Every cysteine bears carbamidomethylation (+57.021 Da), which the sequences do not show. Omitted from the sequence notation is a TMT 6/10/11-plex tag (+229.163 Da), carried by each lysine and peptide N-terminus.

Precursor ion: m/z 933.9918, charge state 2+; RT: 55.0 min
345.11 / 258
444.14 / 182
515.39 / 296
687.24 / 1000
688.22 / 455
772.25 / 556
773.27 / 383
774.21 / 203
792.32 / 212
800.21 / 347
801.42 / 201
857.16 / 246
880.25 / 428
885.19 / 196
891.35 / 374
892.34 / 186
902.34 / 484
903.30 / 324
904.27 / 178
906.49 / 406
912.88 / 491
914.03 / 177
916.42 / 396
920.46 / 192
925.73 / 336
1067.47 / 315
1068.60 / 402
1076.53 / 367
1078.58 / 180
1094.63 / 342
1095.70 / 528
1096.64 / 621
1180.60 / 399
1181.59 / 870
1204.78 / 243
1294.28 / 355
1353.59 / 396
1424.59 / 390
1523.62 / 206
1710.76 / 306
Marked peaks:
ion	m/z
y4	792.32
y5	920.46
y6	1067.47
y7	1180.60
b1	345.11
b2	444.14
b3	515.39
b5	687.24
b6	800.21
y5-H2O	902.34
parent-NH3^2	925.73
b5 iso1	688.22
y5-H2O iso1	903.30
Likeliest peptide: DVAGDIFQQQCK
Conf.: 99%
Runners-up: none
Formula: C75[13C]8H133N19[15N]2O25S
Explained intensity: 33%
Bonds covered: 7 of 11
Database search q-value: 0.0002

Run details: The sample was taken from Sus scrofa domesticus. Proteins were subjected to digestion with trypsin. Precursors were fragmented using CID; instrument: Orbitrap Fusion Lumos. Expect fragment mass errors of up to 0.5 m/z.